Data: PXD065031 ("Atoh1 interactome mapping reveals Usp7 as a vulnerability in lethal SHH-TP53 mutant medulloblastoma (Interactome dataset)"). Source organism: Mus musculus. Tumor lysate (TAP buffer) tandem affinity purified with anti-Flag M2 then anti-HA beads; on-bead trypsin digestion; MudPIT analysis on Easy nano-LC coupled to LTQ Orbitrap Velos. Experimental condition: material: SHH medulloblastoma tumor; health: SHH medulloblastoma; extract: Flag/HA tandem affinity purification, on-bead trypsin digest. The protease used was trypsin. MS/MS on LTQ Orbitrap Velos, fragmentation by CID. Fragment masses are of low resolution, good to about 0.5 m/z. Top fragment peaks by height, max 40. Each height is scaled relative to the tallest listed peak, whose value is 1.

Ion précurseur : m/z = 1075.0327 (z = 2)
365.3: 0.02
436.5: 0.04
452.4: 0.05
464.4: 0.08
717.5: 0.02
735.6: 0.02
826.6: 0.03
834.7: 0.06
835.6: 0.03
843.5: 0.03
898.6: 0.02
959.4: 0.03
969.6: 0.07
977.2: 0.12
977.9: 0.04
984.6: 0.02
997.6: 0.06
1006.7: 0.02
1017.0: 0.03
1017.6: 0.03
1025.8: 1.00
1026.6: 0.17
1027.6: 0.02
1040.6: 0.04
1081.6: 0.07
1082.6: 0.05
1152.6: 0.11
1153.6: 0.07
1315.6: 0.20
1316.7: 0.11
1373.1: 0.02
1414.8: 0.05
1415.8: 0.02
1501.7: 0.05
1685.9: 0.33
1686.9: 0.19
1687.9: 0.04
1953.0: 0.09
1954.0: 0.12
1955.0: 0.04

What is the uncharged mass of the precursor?
2148.051 Da, from (m/z − 1.00728) × 2.

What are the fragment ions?
452.4 is y3 +YNR; 826.6 is y7; 984.6 is y9 +SA; 1081.6 is y10 +P; 1152.6 is y11 +A; 1315.6 is y12 +Y; 1414.8 is y13 +V; 1501.7 is y14 +S; 1685.9 is y16 +PS; 843.5 is y16^2; 1953.0 is y19 +PGL; 977.2 is y19^2; 1025.8 is y20^2 +P; 464.4 is b5; 735.6 is b8 +PSS; 997.6 is b10 +VY; 717.5 is b8-H2O; 436.5 is a5; 969.6 is a10; 1040.6 is a11; 1082.6 is y10+i; 1153.6 is y11+i; 1316.7 is y12+i; 1415.8 is y13+i; 1686.9 is y16+i; 1954.0 is y19+i

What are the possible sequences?
VPPGLPSSVYAPSASTADYNR [99%]